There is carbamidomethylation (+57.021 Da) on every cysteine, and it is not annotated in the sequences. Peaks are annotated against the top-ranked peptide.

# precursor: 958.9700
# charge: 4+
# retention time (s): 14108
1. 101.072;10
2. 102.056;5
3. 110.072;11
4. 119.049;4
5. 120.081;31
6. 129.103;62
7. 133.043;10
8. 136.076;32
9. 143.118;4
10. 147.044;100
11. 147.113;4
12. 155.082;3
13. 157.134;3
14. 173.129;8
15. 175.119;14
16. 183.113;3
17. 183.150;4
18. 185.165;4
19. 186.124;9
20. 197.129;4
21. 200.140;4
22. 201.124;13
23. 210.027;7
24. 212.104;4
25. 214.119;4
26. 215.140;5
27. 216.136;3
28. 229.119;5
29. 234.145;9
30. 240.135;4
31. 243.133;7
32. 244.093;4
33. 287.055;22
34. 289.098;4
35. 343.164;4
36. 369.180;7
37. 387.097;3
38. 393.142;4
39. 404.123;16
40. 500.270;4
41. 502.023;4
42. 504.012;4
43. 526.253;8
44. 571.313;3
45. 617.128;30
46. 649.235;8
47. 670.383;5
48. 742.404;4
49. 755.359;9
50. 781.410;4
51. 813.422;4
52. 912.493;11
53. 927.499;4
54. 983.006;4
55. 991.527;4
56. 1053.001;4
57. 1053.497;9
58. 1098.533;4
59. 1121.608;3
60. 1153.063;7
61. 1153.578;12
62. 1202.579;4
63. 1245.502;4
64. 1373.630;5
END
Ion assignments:
- y1 +K, 147.11
- y2 +S, 234.15
- y4 +YE, 526.25
- y6 +TQ, 755.36
- y10, 1245.50
- y17++, 1053.00
- y19++ +SL, 1153.06
- b2 +IE, 243.13
- b4 +KE, 500.27
- b6 +LE, 742.40
- b7 +A, 813.42
- b8 +V, 912.49
- y1-H2O, 129.10
- y2-H2O, 216.14
- y6-H2O++, 369.18
- a2, 215.14
- internal QDV, 343.16
- internal DNY, 393.14
- internal CQD, 404.12
- Q immonium, 101.07
- E immonium, 102.06
- C(cam) immonium, 133.04
- Y immonium, 136.08
- y17++ iso1, 1053.50
Best match: IEKELEAVCQDVLSLLDNYLIKNCSETQYESK as its M+1 isotope
Est. probability: 55%
Also possible: IEKELEAVCQ[Deamidated]DVLSLLDNYLIKNCSETQYESK, 30%
Measured neutral mass: 3831.851 Da (M+1 peak)

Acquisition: In terms of species, the sample is from Homo sapiens. Sample details: material: peripheral blood mononuclear cells; treatment: inflammatory stimulation plus dexamethasone; extract: nuclear proteins; method: Q Exactive LC-MS/MS. The proteins were cleaved with trypsin. Precursors were fragmented using HCD.